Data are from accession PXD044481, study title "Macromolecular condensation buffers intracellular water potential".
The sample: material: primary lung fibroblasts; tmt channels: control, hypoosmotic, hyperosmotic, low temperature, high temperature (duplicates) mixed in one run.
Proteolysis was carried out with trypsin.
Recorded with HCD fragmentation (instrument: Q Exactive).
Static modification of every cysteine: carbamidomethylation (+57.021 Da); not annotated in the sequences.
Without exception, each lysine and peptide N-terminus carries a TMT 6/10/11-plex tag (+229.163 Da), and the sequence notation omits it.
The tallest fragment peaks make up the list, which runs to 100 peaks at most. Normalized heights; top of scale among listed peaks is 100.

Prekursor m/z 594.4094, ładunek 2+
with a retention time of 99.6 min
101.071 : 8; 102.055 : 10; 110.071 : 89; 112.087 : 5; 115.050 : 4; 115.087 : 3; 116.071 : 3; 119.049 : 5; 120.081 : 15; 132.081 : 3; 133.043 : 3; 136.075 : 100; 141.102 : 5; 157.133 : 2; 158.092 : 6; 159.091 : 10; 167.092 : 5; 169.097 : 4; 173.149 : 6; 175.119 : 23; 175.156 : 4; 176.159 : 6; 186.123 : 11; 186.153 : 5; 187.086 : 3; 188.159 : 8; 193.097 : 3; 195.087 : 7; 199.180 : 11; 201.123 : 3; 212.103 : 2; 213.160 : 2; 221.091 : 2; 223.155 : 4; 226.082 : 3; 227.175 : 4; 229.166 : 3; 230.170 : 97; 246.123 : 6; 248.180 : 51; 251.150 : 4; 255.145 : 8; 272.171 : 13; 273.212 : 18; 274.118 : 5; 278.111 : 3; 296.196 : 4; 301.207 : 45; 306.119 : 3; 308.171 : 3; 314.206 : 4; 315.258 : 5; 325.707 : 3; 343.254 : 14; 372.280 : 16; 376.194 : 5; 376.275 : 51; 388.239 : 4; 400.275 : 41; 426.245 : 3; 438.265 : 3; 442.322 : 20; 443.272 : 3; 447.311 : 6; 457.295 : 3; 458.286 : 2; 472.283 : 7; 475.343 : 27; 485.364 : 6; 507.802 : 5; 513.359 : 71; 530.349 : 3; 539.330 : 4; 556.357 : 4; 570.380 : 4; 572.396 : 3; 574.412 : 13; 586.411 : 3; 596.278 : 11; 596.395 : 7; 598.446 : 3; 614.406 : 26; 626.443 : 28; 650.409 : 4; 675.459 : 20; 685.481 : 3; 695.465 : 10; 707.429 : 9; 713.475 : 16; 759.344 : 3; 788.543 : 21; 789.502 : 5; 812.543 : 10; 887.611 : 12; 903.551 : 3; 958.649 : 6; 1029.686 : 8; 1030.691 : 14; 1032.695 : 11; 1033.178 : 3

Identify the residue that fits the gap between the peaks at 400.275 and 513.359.
Subtraction gives 113.084, which matches the residue mass of leucine or isoleucine (L/I) (113.084).

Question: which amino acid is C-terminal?
K (lysine).

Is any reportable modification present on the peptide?
None.

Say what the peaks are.
| m/z | ion |
|---|---|
| 376.275 | y(1) |
| 475.343 | y(2) |
| 574.412 | y(3) |
| 675.459 | y(4) |
| 788.543 | y(5) |
| 887.611 | y(6) |
| 301.207 | b(1) |
| 400.275 | b(2) |
| 513.359 | b(3) |
| 614.406 | b(4) |
| 713.475 | b(5) |
| 812.543 | b(6) |
| 596.395 | b(4)-H2O |
| 695.465 | b(5)-H2O |
| 273.212 | a(1) |
| 372.280 | a(2) |
| 485.364 | a(3) |
| 586.411 | a(4) |
| 685.481 | a(5) |
| 296.196 | int VLT-H2O |
| 314.206 | int VLT |
| 230.170 | cleaved tag |

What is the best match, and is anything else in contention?
AVLTVVK - 99%

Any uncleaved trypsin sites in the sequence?
None present.

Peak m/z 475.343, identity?
It is y(2) at m/z 475.343: the last 2 residues (VK), charge 1+.